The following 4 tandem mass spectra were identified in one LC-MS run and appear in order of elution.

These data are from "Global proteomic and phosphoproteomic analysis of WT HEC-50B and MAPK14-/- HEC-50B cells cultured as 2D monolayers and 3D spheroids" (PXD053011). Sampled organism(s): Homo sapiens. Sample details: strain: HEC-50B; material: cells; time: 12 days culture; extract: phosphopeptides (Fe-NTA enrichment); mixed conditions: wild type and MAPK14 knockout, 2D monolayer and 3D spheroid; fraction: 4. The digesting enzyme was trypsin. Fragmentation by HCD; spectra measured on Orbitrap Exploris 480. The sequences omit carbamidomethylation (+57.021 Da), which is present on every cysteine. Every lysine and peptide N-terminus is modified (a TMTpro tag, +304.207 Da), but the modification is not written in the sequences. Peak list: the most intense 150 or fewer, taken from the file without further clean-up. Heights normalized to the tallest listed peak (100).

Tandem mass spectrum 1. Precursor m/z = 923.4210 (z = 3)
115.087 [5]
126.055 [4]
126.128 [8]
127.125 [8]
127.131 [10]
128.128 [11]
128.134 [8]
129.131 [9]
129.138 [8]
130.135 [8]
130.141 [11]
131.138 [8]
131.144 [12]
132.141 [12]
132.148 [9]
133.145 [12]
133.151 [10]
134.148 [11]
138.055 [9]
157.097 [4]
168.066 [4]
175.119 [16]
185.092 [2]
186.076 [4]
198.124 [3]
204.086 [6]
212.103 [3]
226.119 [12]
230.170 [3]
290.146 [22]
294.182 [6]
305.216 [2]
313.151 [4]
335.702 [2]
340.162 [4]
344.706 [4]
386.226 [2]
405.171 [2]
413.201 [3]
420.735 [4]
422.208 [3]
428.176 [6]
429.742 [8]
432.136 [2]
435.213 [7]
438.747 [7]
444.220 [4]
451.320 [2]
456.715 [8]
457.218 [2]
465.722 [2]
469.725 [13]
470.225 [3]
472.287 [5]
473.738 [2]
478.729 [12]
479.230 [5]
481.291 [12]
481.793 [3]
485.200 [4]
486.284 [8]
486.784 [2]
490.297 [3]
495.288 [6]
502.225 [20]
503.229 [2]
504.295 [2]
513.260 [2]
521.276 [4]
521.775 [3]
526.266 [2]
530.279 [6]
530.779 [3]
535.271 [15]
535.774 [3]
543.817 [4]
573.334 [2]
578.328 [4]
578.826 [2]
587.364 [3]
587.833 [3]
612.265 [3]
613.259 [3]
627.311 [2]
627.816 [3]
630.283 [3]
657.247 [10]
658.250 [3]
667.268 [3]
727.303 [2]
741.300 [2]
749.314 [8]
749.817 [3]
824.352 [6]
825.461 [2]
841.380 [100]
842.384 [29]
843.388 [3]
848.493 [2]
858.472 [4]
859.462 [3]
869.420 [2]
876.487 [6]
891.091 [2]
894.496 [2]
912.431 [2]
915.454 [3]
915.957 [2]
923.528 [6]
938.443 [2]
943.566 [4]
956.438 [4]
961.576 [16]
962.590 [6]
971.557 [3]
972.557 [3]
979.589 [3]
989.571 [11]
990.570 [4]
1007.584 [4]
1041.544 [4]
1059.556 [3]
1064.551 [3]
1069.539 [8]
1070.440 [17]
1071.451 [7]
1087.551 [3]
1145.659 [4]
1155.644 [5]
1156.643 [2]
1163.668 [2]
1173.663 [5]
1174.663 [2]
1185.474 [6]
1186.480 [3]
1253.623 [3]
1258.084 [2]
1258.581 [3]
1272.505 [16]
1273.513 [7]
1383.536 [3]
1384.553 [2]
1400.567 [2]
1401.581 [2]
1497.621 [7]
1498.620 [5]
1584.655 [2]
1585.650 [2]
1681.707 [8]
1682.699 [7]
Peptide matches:
#1 RGS[Phospho]TTSIPSPQSDGGDPNQPDDR: probable
Matched peaks: 175.119 [y1], 290.146 [y2], 405.171 [y3], 502.225 [y4], 630.283 [y5], 841.380 [y7], 1070.440 [y10], 1185.474 [y11], 1272.505 [y12], 1400.567 [y13], 1497.621 [y14], 749.314 [y14++], 1584.655 [y15], 1681.707 [y16], 444.220 [b5++], 1087.551 [b7], 485.200 [y4-NH3], 613.259 [y5-NH3], 727.303 [y6-NH3], 824.352 [y7-NH3], 1383.536 [y13-NH3], 587.364 [b3-H3PO4], 294.182 [b3-H3PO4++], 344.706 [b4-H3PO4++], 869.420 [b5-H2O], 435.213 [b5-H2O++], 876.487 [b6-H3PO4], 438.747 [b6-H3PO4++], 478.729 [b6-H2O++], 989.571 [b7-H3PO4], 1069.539 [b7-H2O], 495.288 [b7-H3PO4++], 535.271 [b7-H2O++], 543.817 [b8-H3PO4++], 1173.663 [b9-H3PO4], 1253.623 [b9-H2O], 627.311 [b9-H2O++], 915.454 [b16-H3PO4++], 1059.556 [a7], 157.097 [internal-PS-CO], 185.092 [internal-PS], 198.124 [internal-PQ-CO], 212.103 [internal-PN], 226.119 [internal-PQ], 313.151 [internal-SPQ], 340.162 [internal-PNQ], 428.176 [internal-PQSD], 612.265 [internal-PSPQSD], 667.268 [internal-PNQPDD], 305.216 [tag ion], 126.128 [tag reporter], 127.125 [tag reporter], 127.131 [tag reporter], 128.128 [tag reporter], 128.134 [tag reporter], 129.131 [tag reporter], 129.138 [tag reporter], 130.135 [tag reporter], 130.141 [tag reporter], 131.138 [tag reporter], 131.144 [tag reporter], 132.141 [tag reporter], 132.148 [tag reporter], 133.145 [tag reporter], 133.151 [tag reporter], 134.148 [tag reporter], 479.230 [b6-H2O++ M+1], 503.229 [y4 M+1], 535.774 [b7-H2O++ M+1], 627.816 [b9-H2O++ M+1], 749.817 [y14++ M+1], 842.384 [y7 M+1], 843.388 [y7 M+2], 915.957 [b16-H3PO4++ M+1], 990.570 [b7-H3PO4 M+1], 1071.451 [y10 M+1], 1174.663 [b9-H3PO4 M+1], 1186.480 [y11 M+1], 1273.513 [y12 M+1], 1401.581 [y13 M+1], 1498.620 [y14 M+1], 1585.650 [y15 M+1], 1682.699 [y16 M+1]

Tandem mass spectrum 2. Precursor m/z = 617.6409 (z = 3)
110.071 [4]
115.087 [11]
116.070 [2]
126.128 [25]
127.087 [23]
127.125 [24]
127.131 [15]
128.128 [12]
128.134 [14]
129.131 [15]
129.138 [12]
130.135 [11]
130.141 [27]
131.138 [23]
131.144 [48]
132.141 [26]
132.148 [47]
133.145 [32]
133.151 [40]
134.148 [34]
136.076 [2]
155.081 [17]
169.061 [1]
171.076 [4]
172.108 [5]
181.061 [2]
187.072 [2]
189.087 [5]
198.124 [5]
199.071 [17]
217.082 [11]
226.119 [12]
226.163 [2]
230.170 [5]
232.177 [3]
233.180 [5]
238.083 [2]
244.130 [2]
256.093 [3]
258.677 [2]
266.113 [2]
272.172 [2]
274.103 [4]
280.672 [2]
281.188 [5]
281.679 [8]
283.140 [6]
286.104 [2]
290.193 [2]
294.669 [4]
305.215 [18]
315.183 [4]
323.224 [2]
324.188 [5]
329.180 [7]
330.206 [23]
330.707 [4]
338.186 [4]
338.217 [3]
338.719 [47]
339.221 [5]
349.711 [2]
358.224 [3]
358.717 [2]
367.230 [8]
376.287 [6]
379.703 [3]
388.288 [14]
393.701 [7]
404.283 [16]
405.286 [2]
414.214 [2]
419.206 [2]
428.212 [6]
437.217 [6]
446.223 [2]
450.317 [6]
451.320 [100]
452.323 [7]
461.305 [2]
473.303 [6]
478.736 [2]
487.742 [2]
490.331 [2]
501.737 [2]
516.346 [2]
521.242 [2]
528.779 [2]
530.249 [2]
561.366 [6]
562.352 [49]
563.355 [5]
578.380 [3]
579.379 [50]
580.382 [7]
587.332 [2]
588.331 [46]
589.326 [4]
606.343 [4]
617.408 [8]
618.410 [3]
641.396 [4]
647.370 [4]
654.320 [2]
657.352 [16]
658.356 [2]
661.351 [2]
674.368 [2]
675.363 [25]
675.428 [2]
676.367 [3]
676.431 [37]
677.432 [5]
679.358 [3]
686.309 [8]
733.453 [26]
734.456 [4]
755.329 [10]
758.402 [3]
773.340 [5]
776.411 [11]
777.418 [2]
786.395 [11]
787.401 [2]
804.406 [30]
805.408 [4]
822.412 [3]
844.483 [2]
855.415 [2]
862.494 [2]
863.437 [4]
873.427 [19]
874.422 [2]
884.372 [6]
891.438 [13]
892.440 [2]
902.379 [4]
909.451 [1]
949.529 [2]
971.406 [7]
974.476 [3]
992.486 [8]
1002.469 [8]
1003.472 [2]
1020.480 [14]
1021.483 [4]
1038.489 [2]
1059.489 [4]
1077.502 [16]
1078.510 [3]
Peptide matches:
#1 VS[Phospho]DSESEGPQK: secure
Matched peaks: 451.320 [y1], 226.163 [y1++], 579.379 [y2], 290.193 [y2++], 676.431 [y3], 338.719 [y3++], 733.453 [y4], 367.230 [y4++], 862.494 [y5], 949.529 [y6], 404.283 [b1], 686.309 [b3], 773.340 [b4], 902.379 [b5], 561.366 [y2-H2O], 562.352 [y2-NH3], 281.679 [y2-NH3++], 330.206 [y3-NH3++], 358.717 [y4-NH3++], 844.483 [y5-H2O], 473.303 [b2-H3PO4], 588.331 [b3-H3PO4], 675.363 [b4-H3PO4], 755.329 [b4-H2O], 804.406 [b5-H3PO4], 884.372 [b5-H2O], 891.438 [b6-H3PO4], 971.406 [b6-H2O], 1020.480 [b7-H3PO4], 1077.502 [b8-H3PO4], 376.287 [a1], 127.087 [internal-GP-CO], 155.081 [internal-GP], 169.061 [internal-EG-H2O], 187.072 [internal-EG], 189.087 [internal-SE-CO], 198.124 [internal-PQ-CO], 199.071 [internal-SE-H2O], 217.082 [internal-SE], 226.119 [internal-PQ], 256.093 [internal-SEG-H2O], 274.103 [internal-SEG], 283.140 [internal-GPQ], 305.215 [tag ion], 126.128 [tag reporter], 127.125 [tag reporter], 127.131 [tag reporter], 128.128 [tag reporter], 128.134 [tag reporter], 129.131 [tag reporter], 129.138 [tag reporter], 130.135 [tag reporter], 130.141 [tag reporter], 131.138 [tag reporter], 131.144 [tag reporter], 132.141 [tag reporter], 132.148 [tag reporter], 133.145 [tag reporter], 133.151 [tag reporter], 134.148 [tag reporter], 330.707 [y3-NH3++ M+1], 339.221 [y3++ M+1], 405.286 [b1 M+1], 452.323 [y1 M+1], 563.355 [y2-NH3 M+1], 580.382 [y2 M+1], 676.367 [b4-H3PO4 M+1], 677.432 [y3 M+1], 734.456 [y4 M+1], 805.408 [b5-H3PO4 M+1], 892.440 [b6-H3PO4 M+1], 1021.483 [b7-H3PO4 M+1], 1078.510 [b8-H3PO4 M+1]

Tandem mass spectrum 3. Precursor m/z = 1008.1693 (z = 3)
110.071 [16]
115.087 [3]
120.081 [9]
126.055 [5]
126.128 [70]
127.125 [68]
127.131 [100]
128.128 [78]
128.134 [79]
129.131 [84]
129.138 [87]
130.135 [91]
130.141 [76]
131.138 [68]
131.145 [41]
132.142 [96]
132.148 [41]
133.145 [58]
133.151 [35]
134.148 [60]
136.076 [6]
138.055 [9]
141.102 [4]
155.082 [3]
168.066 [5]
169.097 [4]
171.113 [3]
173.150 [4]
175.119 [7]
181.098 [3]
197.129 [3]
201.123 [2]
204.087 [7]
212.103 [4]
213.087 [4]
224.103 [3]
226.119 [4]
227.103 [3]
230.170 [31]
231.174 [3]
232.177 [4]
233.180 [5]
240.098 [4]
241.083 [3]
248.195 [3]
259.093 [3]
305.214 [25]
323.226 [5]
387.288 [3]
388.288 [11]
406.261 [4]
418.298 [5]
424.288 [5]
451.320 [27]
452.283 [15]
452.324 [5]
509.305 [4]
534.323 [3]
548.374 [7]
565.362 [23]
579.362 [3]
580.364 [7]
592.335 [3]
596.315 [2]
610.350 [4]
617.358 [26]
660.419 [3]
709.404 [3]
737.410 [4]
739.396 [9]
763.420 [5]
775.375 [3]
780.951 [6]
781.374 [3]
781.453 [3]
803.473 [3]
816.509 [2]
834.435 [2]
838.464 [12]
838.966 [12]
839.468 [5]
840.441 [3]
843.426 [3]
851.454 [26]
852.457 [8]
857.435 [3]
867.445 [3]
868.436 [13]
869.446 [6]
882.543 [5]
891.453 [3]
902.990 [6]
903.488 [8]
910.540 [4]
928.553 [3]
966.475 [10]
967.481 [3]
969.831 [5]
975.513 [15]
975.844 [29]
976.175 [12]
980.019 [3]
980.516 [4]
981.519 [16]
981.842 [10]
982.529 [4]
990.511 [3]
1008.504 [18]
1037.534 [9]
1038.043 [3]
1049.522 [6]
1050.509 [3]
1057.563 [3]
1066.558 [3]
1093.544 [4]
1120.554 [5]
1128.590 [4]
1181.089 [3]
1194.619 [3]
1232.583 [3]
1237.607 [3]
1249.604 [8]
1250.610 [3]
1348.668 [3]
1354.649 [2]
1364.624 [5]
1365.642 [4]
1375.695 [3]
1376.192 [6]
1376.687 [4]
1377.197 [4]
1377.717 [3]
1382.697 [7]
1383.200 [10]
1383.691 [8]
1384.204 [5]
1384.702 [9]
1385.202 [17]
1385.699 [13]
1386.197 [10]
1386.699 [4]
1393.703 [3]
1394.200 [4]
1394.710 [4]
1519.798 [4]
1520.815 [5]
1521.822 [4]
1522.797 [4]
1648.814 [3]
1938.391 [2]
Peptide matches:
#1 FGTEELFKDEAT[Phospho]DGGGDNK: secure
Matched peaks: 451.320 [y1], 565.362 [y2], 737.410 [y4], 851.454 [y6], 966.475 [y7], 452.283 [b1], 509.305 [b2], 610.350 [b3], 739.396 [b4], 868.436 [b5], 981.519 [b6], 1128.590 [b7], 780.951 [b8++], 838.464 [b9++], 902.990 [b10++], 834.435 [y6-NH3], 1049.522 [y8-H3PO4], 1120.554 [y9-H3PO4], 1249.604 [y10-H3PO4], 1364.624 [y11-H3PO4], 980.019 [b12-H3PO4++], 1037.534 [b13-H3PO4++], 1237.607 [b18-H3PO4++], 424.288 [a1], 840.441 [a5], 975.513 [prec-H3PO4+++], 120.081 [immonium F], 305.214 [tag ion], 126.128 [tag reporter], 127.125 [tag reporter], 127.131 [tag reporter], 128.128 [tag reporter], 128.134 [tag reporter], 129.131 [tag reporter], 129.138 [tag reporter], 130.135 [tag reporter], 130.141 [tag reporter], 131.138 [tag reporter], 131.145 [tag reporter], 132.142 [tag reporter], 132.148 [tag reporter], 133.145 [tag reporter], 133.151 [tag reporter], 134.148 [tag reporter], 452.324 [y1 M+1], 781.453 [b8++ M+1], 838.966 [b9++ M+1], 839.468 [b9++ M+2], 852.457 [y6 M+1], 869.446 [b5 M+1], 903.488 [b10++ M+1], 967.481 [y7 M+1], 975.844 [prec-H3PO4+++ M+1], 976.175 [prec-H3PO4+++ M+2], 980.516 [b12-H3PO4++ M+1], 982.529 [b6 M+1], 1038.043 [b13-H3PO4++ M+1], 1250.610 [y10-H3PO4 M+1]

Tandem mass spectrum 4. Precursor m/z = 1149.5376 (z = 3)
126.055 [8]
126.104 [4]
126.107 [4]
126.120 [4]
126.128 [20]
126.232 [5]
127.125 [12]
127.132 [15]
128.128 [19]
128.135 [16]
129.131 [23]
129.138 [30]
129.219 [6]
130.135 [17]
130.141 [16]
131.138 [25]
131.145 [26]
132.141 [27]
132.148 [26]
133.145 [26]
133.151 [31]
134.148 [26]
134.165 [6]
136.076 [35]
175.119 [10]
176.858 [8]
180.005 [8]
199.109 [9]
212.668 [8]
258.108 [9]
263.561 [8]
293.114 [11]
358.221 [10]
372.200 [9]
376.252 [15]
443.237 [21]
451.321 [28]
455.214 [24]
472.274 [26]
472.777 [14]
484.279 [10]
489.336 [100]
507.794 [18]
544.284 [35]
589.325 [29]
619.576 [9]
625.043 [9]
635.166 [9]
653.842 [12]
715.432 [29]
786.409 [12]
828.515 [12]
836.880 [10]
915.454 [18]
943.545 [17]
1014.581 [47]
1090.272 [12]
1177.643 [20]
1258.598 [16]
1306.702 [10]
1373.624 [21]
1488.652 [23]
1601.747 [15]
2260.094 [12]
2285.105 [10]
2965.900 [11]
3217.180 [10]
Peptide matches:
#1 AIPELDAYEAEGLALDDEDVEELTAS[Phospho]QR: secure
Matched peaks: 175.119 [y1], 376.252 [b1], 489.336 [b2], 715.432 [b4], 828.515 [b5], 943.545 [b6], 1014.581 [b7], 1177.643 [b8], 372.200 [y3-H3PO4], 443.237 [y4-H3PO4], 544.284 [y5-H3PO4], 786.409 [y7-H3PO4], 915.454 [y8-H3PO4], 1258.598 [y11-H3PO4], 1373.624 [y12-H3PO4], 1488.652 [y13-H3PO4], 836.880 [y15-H3PO4++], 258.108 [internal-AEG], 293.114 [internal-YE], 455.214 [internal-PELD], 136.076 [immonium Y], 126.120 [tag reporter], 126.128 [tag reporter], 127.125 [tag reporter], 127.132 [tag reporter], 128.128 [tag reporter], 128.135 [tag reporter], 129.131 [tag reporter], 129.138 [tag reporter], 130.135 [tag reporter], 130.141 [tag reporter], 131.138 [tag reporter], 131.145 [tag reporter], 132.141 [tag reporter], 132.148 [tag reporter], 133.145 [tag reporter], 133.151 [tag reporter], 134.148 [tag reporter]